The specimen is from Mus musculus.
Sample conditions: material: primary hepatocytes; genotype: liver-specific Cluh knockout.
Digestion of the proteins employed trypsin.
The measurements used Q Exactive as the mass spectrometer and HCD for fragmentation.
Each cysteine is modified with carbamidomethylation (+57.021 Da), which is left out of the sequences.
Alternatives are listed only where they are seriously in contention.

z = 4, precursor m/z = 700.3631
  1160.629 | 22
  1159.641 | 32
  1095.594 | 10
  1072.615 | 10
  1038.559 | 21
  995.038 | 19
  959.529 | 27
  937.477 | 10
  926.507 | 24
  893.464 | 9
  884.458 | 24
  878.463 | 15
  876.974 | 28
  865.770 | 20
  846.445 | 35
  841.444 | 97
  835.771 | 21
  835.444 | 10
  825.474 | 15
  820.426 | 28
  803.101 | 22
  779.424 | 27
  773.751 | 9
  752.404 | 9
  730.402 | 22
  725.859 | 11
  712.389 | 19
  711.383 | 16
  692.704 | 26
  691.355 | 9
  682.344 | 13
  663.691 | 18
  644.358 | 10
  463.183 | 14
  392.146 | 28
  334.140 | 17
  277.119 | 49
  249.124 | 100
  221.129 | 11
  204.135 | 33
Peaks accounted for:
- 204.135: y2
- 249.124: a2
- 277.119: b2
- 334.140: internal-N[Deamidated]AF
- 392.146: b3
- 463.183: b4
- 644.358: y12++
- 663.691: y18+++
- 692.704: y19+++
- 730.402: y20+++
- 779.424: y21+++
- 803.101: y22+++
- 820.426: y15++
- 841.444: y23+++
- 846.445: y8
- 865.770: b23+++
- 876.974: y16++
- 884.458: y24+++
- 926.507: y17++
- 959.529: y9
- 995.038: y18++
- 1038.559: y19++
- 1072.615: y10
- 1159.641: y11
Best hit: FEN[Deamidated]AFLSHVISQHQSLLGNIRSDGK - near certain
PTMs: deamidation on N3; Molecular formula: C123H192N36O39; Calculated monoisotopic mass: 2797.4147 Da; Bonds covered: 16 of 24; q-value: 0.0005; Measured neutral mass: 2797.423 Da; Order taken from the database: S11-H13, G18-D23, G24-K25